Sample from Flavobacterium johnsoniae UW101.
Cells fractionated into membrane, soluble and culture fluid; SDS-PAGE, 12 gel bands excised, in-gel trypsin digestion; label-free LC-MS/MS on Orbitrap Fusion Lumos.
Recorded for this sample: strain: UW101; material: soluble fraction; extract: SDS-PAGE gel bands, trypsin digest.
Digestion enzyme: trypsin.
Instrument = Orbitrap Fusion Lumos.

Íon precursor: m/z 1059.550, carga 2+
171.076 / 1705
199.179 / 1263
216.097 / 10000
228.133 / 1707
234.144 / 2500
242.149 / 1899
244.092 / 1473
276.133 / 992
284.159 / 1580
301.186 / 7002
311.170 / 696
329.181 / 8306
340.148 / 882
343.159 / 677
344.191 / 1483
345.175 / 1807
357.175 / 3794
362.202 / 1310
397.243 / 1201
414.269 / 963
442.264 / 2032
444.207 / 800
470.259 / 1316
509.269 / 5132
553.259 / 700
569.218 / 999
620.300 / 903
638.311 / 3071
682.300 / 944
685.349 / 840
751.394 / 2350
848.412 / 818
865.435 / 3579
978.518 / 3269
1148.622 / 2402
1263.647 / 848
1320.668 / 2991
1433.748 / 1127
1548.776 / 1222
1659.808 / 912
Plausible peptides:
* SGAIIQDLGDGILNLEFQSK (confidence 0.99)
Molecular formula: C93H152N24O32 | Cleavages seen: 15 of 19 | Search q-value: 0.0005 | Peptide ends: one end was not made by the enzyme
Labelled peaks:
| m/z | ion |
|---|---|
| 216.097 | b3 |
| 228.133 | LN internal |
| 234.144 | y2 |
| 242.149 | IQ internal |
| 244.092 | QD internal |
| 276.133 | FQ internal |
| 301.186 | a4 |
| 311.170 | b4-H2O |
| 329.181 | b4 |
| 343.159 | LGDG internal |
| 344.191 | y3-H2O |
| 345.175 | y3-NH3 |
| 357.175 | IQD internal |
| 362.202 | y3 |
| 414.269 | a5 |
| 442.264 | b5 |
| 470.259 | IIQD internal |
| 509.269 | y4 |
| 620.300 | y5-H2O |
| 638.311 | y5 |
| 685.349 | b7 |
| 751.394 | y6 |
| 848.412 | y7-NH3 |
| 865.435 | y7 |
| 978.518 | y8 |
| 1148.622 | y10 |
| 1263.647 | y11 |
| 1320.668 | y12 |
| 1433.748 | y13 |
| 1548.776 | y14 |
| 1659.808 | y15-NH3 |